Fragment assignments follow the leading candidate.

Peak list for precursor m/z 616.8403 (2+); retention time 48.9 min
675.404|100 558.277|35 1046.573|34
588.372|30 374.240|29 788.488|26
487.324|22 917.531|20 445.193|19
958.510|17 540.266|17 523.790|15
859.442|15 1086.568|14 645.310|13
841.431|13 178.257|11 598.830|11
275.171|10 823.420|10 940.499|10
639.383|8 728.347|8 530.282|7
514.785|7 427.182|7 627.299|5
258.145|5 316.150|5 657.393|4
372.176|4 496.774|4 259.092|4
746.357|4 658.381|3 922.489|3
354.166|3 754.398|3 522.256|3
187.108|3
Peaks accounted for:
mz,ion
275.171,y2 +QK
374.240,y3 +V
487.324,y4 +L
588.372,y5 +T
675.404,y6 +S
788.488,y7 +I
917.531,y8 +E
1046.573,y9 +E
523.790,y9²⁺
187.108,b2 +SV
316.150,b3 +E
445.193,b4 +E
558.277,b5 +I
645.310,b6 +S
746.357,b7 +T
859.442,b8 +L
958.510,b9 +V
1086.568,b10 +Q
258.145,y2-NH3
657.393,y6-H2O
658.381,y6-NH3
514.785,y9-H2O²⁺
427.182,b4-H2O
540.266,b5-H2O
627.299,b6-H2O
728.347,b7-H2O
841.431,b8-H2O
940.499,b9-H2O
530.282,a5
259.092,EE internal
354.166,EEI-H2O internal
372.176,EEI internal
Candidates, best first:
  SVEEISTLVQK (prob. 0.99)
Molecular formula: C53H93N13O20
Calculated monoisotopic mass: 1231.6660 Da
Intensity explained: 91%
Bond coverage: 9 of 10
From protein: Large ribosomal subunit protein mL43 (MRPL43, Q8N983)
Residues: 93-103
Residues whose order the peaks leave open: S1-V2

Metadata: Taxonomy: Homo sapiens. Sample conditions: material: brain tumor tissue; clinical group: medulloblastoma; extract: HLA class I immunoprecipitation (W6/32). Note that the peptides were measured with no protease digestion. Instrument used: Orbitrap Fusion Lumos. Fragmentation used: CID.